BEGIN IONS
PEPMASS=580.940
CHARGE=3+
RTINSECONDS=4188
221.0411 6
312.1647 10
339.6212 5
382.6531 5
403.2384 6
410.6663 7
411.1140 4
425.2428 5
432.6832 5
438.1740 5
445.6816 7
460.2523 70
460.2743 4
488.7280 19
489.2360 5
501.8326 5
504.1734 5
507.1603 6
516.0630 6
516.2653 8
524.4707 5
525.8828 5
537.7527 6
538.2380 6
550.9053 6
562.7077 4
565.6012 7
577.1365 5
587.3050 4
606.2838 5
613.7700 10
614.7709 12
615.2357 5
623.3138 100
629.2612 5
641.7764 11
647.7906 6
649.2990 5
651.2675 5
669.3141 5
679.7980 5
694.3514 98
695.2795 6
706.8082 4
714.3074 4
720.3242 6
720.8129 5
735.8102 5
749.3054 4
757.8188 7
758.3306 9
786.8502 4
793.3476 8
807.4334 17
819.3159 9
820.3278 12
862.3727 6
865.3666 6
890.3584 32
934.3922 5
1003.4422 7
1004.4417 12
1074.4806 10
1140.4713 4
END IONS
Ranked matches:
  IINEPTAAAIAYGLDR with an iron(III) ion in place of three protons (+52.911 Da); the site is not settled [tentative]
Neutral mass: 1739.798 Da
Annotated peaks: 460.2523: y4; 623.3138: y5; 312.1647: y5^2; 694.3514: y6; 807.4334: y7; 757.8188: y14^2; 934.3922: b9; 606.2838: y5-NH3; 749.3054: y14-NH3^2

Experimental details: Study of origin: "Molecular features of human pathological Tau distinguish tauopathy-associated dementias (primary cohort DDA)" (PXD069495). The specimen is from Homo sapiens. The protease used was trypsin. The instrument was timsTOF Pro.